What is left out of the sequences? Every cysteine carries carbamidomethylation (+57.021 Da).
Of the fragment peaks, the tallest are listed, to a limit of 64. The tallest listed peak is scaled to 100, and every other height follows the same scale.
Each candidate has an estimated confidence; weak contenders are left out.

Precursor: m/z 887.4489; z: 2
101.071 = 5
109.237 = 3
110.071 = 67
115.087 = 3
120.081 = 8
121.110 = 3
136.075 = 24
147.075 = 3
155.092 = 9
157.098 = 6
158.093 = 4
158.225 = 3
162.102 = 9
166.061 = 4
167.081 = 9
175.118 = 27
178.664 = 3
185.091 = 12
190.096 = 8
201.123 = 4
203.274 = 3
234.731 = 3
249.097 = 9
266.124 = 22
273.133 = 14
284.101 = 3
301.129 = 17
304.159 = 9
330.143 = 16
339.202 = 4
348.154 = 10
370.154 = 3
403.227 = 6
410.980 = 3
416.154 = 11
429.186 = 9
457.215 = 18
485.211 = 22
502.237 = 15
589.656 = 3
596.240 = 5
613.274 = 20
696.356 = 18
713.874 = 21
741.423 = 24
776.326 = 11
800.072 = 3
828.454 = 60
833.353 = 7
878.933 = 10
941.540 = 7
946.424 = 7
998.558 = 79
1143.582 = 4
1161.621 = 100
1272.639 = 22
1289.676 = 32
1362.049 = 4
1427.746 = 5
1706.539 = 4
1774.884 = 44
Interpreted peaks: 175.118 is y1, 304.159 is y2, 403.227 is y3, 741.423 is y6, 828.454 is y7, 941.540 is y8, 998.558 is y9, 1161.621 is y10, 1289.676 is y11, 713.874 is y12^2+, 185.091 is b2, 348.154 is b3, 485.211 is b4, 613.274 is b5, 776.326 is b6, 833.353 is b7, 946.424 is b8, 158.093 is y1-17, 1272.639 is y11-17, 167.081 is b2-18, 330.143 is b3-18, 596.240 is b5-17, 157.098 is a2, 457.215 is a4, 878.933 is p-17^2+, 201.123 is int IS, 266.124 is int HQ, 273.133 is int YH-28, 301.129 is int YH, 339.202 is int PQL, 429.186 is int YHQ, 101.071 is imm(Q), 110.071 is imm(H), 136.075 is imm(Y)
Possible sequences: {"PSYHQYGISPQLVER": 0.99}
Elemental formula: C80H120N22O24 | Calculated mass: 1772.8846 Da | Precursor mass error: -0.8 ppm | Matched intensity: 79% | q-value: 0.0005 | Neutral mass: 1772.883 Da

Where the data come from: The protease used was trypsin. Measurements were performed with Q Exactive as the instrument. These are deconvoluted peaks, so an ion of higher charge, the precursor included, can appear at its 1+ m/z.